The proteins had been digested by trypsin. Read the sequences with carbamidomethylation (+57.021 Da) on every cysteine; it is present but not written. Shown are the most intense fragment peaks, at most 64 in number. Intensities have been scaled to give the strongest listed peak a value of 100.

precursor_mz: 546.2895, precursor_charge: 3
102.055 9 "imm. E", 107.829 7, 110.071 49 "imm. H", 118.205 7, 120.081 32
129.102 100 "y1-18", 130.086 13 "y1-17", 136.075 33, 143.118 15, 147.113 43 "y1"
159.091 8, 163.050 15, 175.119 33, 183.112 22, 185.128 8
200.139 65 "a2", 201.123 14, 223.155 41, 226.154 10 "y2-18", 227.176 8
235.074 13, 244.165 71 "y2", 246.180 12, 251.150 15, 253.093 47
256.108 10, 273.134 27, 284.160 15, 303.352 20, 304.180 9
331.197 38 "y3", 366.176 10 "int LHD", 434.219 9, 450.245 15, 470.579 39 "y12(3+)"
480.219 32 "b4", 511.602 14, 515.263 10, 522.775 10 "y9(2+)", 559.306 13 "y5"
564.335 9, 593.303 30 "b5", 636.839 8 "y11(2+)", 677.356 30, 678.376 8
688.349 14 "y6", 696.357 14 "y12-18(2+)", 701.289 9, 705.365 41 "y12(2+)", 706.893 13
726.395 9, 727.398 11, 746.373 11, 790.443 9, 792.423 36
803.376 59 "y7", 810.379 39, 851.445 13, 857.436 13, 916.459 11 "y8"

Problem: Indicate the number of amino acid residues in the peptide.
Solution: It has 14 residues.

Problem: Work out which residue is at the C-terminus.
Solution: Lysine, K.

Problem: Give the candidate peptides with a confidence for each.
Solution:
* NLHDIKIDELDSPK (prob. 0.99)